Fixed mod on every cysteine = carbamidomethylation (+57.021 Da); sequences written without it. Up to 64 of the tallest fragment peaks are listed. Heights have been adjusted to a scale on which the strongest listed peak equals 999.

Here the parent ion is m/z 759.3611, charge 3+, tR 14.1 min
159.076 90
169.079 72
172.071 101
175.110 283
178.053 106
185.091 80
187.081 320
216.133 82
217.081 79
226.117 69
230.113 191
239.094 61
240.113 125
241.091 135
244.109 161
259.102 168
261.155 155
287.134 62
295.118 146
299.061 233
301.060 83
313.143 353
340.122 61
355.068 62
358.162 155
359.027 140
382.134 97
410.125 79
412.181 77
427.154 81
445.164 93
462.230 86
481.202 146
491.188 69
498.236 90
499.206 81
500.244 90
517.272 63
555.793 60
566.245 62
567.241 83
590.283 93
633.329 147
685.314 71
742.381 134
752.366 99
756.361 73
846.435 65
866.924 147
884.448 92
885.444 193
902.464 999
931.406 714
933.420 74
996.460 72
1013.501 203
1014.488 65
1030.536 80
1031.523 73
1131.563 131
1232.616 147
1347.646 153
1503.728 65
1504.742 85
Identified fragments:
261.155 → y2
462.230 → y4
590.283 → y5
902.464 → y8
1030.536 → y9
1131.563 → y10
1232.616 → y11
1347.646 → y12
1503.728 → y14
752.366 → y14^2
866.924 → y16^2
445.164 → b5
287.134 → y5-NH3^2
884.448 → y8-H2O
885.444 → y8-NH3
1013.501 → y9-NH3
340.122 → b4-H2O
427.154 → b5-H2O
159.076 → a2
241.091 → internal GNS-H2O
259.102 → internal GNS
1504.742 → y14 M+1
Likeliest peptide: ADGNSVTQGVDTTQPSKQSNNK (99%)
Calculated mass: 2275.0676 Da
Share of listed intensity explained: 39%
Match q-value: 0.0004
Measured neutral mass: 2275.061 Da
Order not fixed by the main ion series: A1-S5, T7-Q8, G9-V10, P15-K17, S19-N20, N21-K22

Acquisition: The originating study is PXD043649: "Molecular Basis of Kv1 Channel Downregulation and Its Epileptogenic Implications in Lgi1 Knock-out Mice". Source species: Mus musculus. Experimental condition: extract: anti-Kv1.2 immunoprecipitate (CHAPS-solubilised). Proteolysis: trypsin. Spectrometer: Q Exactive.